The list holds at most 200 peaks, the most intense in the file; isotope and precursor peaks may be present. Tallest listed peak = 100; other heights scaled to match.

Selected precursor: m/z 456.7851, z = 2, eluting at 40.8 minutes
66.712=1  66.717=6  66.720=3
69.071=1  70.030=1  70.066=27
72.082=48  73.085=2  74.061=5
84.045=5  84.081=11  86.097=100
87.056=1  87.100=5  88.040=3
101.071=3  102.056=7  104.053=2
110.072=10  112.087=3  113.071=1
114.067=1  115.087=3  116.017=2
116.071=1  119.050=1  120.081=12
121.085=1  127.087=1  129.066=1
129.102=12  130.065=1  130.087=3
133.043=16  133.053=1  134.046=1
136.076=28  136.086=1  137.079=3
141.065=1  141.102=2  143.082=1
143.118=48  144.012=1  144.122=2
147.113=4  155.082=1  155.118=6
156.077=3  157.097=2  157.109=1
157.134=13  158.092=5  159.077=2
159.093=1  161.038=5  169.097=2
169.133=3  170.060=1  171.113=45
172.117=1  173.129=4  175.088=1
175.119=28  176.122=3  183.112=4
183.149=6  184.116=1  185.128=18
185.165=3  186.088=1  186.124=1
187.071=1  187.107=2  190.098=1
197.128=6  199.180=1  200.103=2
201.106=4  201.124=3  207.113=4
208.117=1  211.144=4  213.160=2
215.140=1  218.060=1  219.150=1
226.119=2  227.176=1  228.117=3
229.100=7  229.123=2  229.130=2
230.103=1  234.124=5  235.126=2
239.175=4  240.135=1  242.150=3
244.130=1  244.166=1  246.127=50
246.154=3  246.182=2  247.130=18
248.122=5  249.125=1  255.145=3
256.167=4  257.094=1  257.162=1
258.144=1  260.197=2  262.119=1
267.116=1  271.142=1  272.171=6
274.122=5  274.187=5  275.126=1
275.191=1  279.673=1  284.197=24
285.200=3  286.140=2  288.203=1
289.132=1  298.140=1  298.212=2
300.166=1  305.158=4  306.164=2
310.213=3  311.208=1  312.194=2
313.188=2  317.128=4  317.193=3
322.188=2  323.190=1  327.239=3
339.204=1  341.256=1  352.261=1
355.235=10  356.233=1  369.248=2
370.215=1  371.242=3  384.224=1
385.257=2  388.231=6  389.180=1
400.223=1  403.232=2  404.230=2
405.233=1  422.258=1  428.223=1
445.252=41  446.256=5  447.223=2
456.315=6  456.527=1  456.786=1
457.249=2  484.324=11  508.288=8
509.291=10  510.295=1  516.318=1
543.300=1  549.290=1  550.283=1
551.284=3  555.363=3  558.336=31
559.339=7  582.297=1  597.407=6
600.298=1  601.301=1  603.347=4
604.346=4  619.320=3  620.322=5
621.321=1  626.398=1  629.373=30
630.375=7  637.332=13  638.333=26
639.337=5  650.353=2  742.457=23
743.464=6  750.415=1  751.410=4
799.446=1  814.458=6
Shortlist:
#1 AVLALGAAAR (near certain, 99%)
Chemical formula: C40H73N13O11
Calculated mass: 911.5553 Da
Share of listed intensity explained: 50%
Backbone bonds with an ion: 8 of 9
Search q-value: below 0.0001
Source protein: ATPase, AAA family (MXAN_3361, Q1D715)
Residues: 259-268
Matched peaks: 72.082 = Imm-V, 73.085 = Imm-V isotope, 86.097 = Imm-L/I, 87.100 = Imm-L/I isotope, 101.071 = int. GA-CO, 112.087 = Imm-R-NH3, 115.087 = int. AA-CO, 129.066 = int. GA, 143.082 = int. AA, 143.118 = a2, 144.122 = a2 isotope, 157.109 = y1-H2O, 157.134 = int. LA-CO, 158.092 = y1-NH3, 171.113 = b2, 172.117 = b2 isotope, 175.119 = y1, 176.122 = y1 isotope, 185.128 = int. LA, 185.165 = int. VL-CO, 200.103 = int. GAA, 213.160 = int. VL, 229.130 = y2-NH3, 242.150 = int. ALG, 246.154 = y2, 271.142 = int. GAAA, 279.673 = y6++, 284.197 = b3, 285.200 = b3 isotope, 298.212 = int. LAL, 300.166 = y3-NH3, 313.188 = int. ALGA, 317.193 = y3, 327.239 = a4, 355.235 = b4, 388.231 = y4, 428.223 = y5-NH3, 445.252 = y5, 446.256 = y5 isotope, 456.786 = precursor++, 558.336 = y6, 559.339 = y6 isotope, 629.373 = y7, 630.375 = y7 isotope, 742.457 = y8, 743.464 = y8 isotope

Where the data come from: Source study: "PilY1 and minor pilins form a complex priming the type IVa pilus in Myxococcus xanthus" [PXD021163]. The material is from Myxococcus xanthus DK 1622. The sample: strain: DK1622 derivative. The protease here was trypsin. The instrument used was Q Exactive.